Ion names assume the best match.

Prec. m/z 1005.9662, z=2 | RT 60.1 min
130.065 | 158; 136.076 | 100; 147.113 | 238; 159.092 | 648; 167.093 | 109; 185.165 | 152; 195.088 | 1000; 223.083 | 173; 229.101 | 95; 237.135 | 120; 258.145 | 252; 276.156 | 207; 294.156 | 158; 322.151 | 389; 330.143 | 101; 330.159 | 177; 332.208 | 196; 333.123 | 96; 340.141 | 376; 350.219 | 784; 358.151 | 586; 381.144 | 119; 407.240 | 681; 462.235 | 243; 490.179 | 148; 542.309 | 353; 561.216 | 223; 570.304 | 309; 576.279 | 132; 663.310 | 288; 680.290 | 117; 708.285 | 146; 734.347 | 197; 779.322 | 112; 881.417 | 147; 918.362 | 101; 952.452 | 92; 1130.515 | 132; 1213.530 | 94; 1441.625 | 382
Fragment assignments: y1 +K (147.113); y2 +E (276.156); y3 +W (462.235); y4 +N (576.279); y5 +S (663.310); y6 +A (734.347); y7 +F (881.417); y8 +A (952.452); y10 +TC[+57.0215] (1213.530); y12 +PM (1441.625); b3 +LVH (350.219); b4 +G (407.240); b5 +Y (570.304); b10 (1130.515); y2-H2O (258.145); b3-H2O (332.208); a2 (185.165); a5 (542.309); HG-CO internal (167.093); HG internal (195.088); PM internal (229.101); VH internal (237.135); VHG internal (294.156); TC[+57.0215]A internal (333.123); HGY internal (358.151); PMTC[+57.0215] internal (490.179); PMTC[+57.0215]A internal (561.216); PMTC[+57.0215]AF internal (708.285); Y immonium (136.076); W immonium (159.092)
Top hit: LVHGYPMTC[+57.0215]AFASNWEK, firm, 99%
Mods: carbamidomethylation on C9; Chemical formula: C91H131N23O25S2; Precursor error: +2.5 ppm; Explained intensity: 82%; Bond coverage: 12 of 16; Neutral mass: 2009.918 Da; Stretches of unproven order: L1-H3, P6-M7, T8-C9

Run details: In terms of species, the sample is from Homo sapiens. Recorded for this sample: clinical group: histologically normal; time: fetal; material: gut; extract: SDS-PAGE gel protein fractionation; method: gel fractionation, LTQ Orbitrap Velos; fraction: 17. Proteins were cut into peptides with trypsin. Fragmentation was done with HCD.